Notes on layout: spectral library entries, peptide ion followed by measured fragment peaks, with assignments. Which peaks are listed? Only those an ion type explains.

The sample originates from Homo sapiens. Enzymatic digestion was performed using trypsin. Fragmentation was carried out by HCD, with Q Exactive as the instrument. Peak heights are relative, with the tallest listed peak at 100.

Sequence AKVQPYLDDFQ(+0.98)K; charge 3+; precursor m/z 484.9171
101.071 <5>[Imm-Q]  120.081 <31>[Imm-F]  129.102 <43>[y1-H2O]  130.086 <12>[y1-NH3]  136.075 <100>[Imm-Y]  147.112 <23>[y1]  200.139 <18>[b2]  228.134 <11>[internal VQ]
231.061 <5>[internal DD]  233.128 <36>[internal PY-CO]  235.108 <7>[internal DF-CO]  254.149 <6>[b5-NH3^2]  258.145 <22>[y2-H2O]  261.123 <9>[internal PY]  262.662 <7>[b5^2]  263.102 <6>[internal DF]
276.155 <19>[y2]  277.118 <9>[internal FQ(+0.98)]  281.197 <8>[b3-H2O]  299.207 <7>[b3]  344.144 <16>[internal LDD]  378.128 <11>[internal DDF]  409.254 <8>[b4-H2O]  410.239 <22>[b4-NH3]
423.223 <30>[y3]  427.265 <40>[b4]  489.233 <5>[internal PYLD]  507.171 <7>[internal DDFQ(+0.98)]  507.292 <7>[b5-NH3]  513.741 <8>[y8^2]  524.318 <31>[b5]  538.250 <35>[y4]
635.266 <4>[y5-H2O]  653.276 <92>[y5]  670.355 <11>[b6-NH3]  687.381 <23>[b6]  748.350 <6>[y6-H2O]  766.360 <95>[y6]  929.423 <21>[y7]  1026.474 <7>[y8]
Assignment confidence: firm, 99%

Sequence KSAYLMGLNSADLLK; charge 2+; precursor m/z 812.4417
101.107 <9>[a1]  129.102 <79>[y1-H2O]  130.086 <21>[y1-NH3]  136.075 <16>[Imm-Y]  147.112 <42>[y1]  198.123 <8>[b2-H2O]  216.134 <9>[b2]  235.107 <6>[internal AY]
260.197 <30>[y2]  269.160 <7>[b3-H2O]  287.171 <9>[b3]  322.139 <16>[internal SAY]  348.190 <8>[internal AYL]  373.280 <19>[y3]  388.146 <8>[internal NSAD]  422.239 <12>[a4]
432.224 <6>[b4-H2O]  435.222 <9>[internal SAYL]  450.234 <16>[b4]  488.307 <13>[y4]  533.272 <5>[b10^2]  535.322 <23>[a5]  545.306 <7>[b5-H2O]  559.344 <7>[y5]
563.318 <25>[b5]  626.305 <12>[b12^2]  646.375 <13>[y6]  666.362 <5>[a6]  694.357 <26>[b6]  751.378 <7>[b7]  760.419 <23>[y7]  803.440 <8>[parent-H2O^2]
803.930 <11>[parent-NH3^2]  836.468 <4>[a8]  864.462 <17>[b8]  873.502 <13>[y8]  930.523 <92>[y9]  978.505 <8>[b9]  1044.540 <4>[y10-NH3]  1061.563 <100>[y10]
1065.539 <5>[b10]  1136.575 <4>[b11]  1174.648 <63>[y11]  1251.601 <54>[b12]  1337.709 <32>[y12]  1347.660 <4>[b13-NH3]  1364.684 <26>[b13]  1408.748 <29>[y13]
1477.772 <16>[b14]  1495.778 <38>[y14]
Assignment confidence: firm, 99%